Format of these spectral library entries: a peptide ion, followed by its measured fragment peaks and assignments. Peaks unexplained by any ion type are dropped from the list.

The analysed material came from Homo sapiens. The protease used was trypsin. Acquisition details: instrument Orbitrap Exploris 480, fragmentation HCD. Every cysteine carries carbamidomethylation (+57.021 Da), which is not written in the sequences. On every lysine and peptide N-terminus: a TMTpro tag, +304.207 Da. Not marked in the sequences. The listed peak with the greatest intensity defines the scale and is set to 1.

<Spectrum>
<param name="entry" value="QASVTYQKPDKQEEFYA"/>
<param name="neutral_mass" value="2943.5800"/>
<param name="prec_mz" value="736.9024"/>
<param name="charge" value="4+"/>
<masses>120.081 136.076 213.087 237.123 253.118 265.118 283.144 292.129 305.215 311.139 405.278 433.273 504.310 561.368 563.348 573.332 591.342 645.389 662.416 672.401 690.411 724.432 757.945 773.448 791.458 819.454 825.479 849.140 902.490 936.514 954.523 1031.533 1082.580 1430.712</masses>
<heights>0.21 1.00 0.04 0.10 0.13 0.03 0.08 0.05 0.36 0.04 0.03 0.19 0.19 0.10 0.03 0.18 0.36 0.05 0.08 0.05 0.24 0.05 0.09 0.20 0.21 0.03 0.03 0.04 0.06 0.03 0.04 0.09 0.04 0.05</heights>
<ann>"imm F" "imm Y" "int. PD" "int. TY-CO" "y2" "int. TY" "int. FY-CO" "int. YQ" "cleaved tag" "int. FY" "a1" "b1" "b2" "int. QK" "a3" "b3-H2O" "b3" "int. KPD" "a4" "b4-H2O" "b4" "int. YQK" "b8++" "b5-H2O" "b5" "int. KQEE" "int. TYQK" "b14+++" "int. PDKQE" "b6-H2O" "b6" "int. PDKQEE" "b7" "y9"</ann>
</Spectrum>
Confidence in the match: near certain

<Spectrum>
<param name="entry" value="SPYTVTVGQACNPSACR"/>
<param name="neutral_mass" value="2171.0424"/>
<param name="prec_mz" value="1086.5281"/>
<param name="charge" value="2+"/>
<masses>175.119 233.128 261.123 305.214 318.123 344.160 362.171 364.251 392.246 573.245 590.271 624.367 652.362 687.287 704.314 735.399 753.409 834.468 852.479 864.344 935.383 935.512 953.526 1034.583 1052.592 1063.440 1120.462 1219.530 1320.579 1419.644 1520.693 1780.808</masses>
<heights>0.14 0.06 0.06 0.23 0.05 0.07 0.07 0.29 1.00 0.17 0.26 0.11 0.15 0.11 0.09 0.06 0.20 0.06 0.13 0.09 0.12 0.06 0.11 0.05 0.05 0.07 0.41 0.17 0.33 0.16 0.16 0.41</heights>
<ann>"y1" "int. PY-CO" "int. PY" "cleaved tag" "y2-NH3" "int. PYT-H2O" "int. PYT" "a1" "b1" "y5-NH3" "y5" "a3" "b3" "y6-NH3" "y6" "b4-H2O" "b4" "b5-H2O" "b5" "y7" "y8" "b6-H2O" "b6" "b7-H2O" "b7" "y9" "y10" "y11" "y12" "y13" "y14" "y16"</ann>
</Spectrum>
Confidence in the match: near certain

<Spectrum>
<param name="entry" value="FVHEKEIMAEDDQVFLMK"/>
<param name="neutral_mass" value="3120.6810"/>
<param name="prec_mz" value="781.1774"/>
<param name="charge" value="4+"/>
<masses>110.071 120.081 201.087 233.165 244.092 261.160 305.214 344.708 409.230 417.256 451.319 452.283 460.270 497.965 541.645 551.351 565.324 582.360 608.338 625.380 646.681 685.023 688.409 689.902 695.445 727.709 746.444 811.964 817.456 842.512 847.483 847.984 912.003 969.517 1027.031 1091.061</masses>
<heights>0.28 0.60 0.05 0.21 0.05 0.07 0.21 0.14 0.07 0.14 1.00 0.20 0.78 0.41 0.30 0.23 0.20 0.99 0.14 0.09 0.13 0.40 0.08 0.30 0.44 0.17 0.27 0.22 0.06 0.36 0.08 0.10 0.08 0.07 0.30 0.12</heights>
<ann>"imm H" "imm F" "int. AE" "int. FL-CO" "int. DQ" "int. FL" "cleaved tag" "b3++" "b4++" "b5+++" "y1" "b1" "b6+++" "b7+++" "b8+++" "b2" "b9+++" "y2" "b10+++" "b5++" "b11+++" "b12+++" "b3" "b6++" "y3" "b13+++" "b7++" "b8++" "b4" "y4" "b9++" "b9++ iso1" "b10++" "b11++" "b12++" "b13++"</ann>
</Spectrum>
Confidence in the match: near certain

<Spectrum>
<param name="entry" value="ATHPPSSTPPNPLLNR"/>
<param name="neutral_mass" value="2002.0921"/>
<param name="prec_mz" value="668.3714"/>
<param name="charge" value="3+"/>
<masses>110.071 175.119 305.214 307.683 309.156 348.258 376.251 459.290 460.769 477.299 586.363 596.342 612.383 614.357 823.478 903.510 920.531 1180.634 1195.645 1292.699 1389.748</masses>
<heights>1.00 0.54 0.49 0.20 0.12 0.12 0.47 0.20 0.37 0.69 0.46 0.15 0.28 0.66 0.36 0.12 0.82 0.13 0.25 0.39 0.16</heights>
<ann>"imm H" "y1" "cleaved tag" "b3++" "int. PPN" "a1" "b1" "b2-H2O" "y8++" "b2" "a3" "b3-H2O" "y5" "b3" "y7" "y8-NH3" "y8" "b9" "y11" "y12" "y13"</ann>
</Spectrum>
Confidence in the match: near certain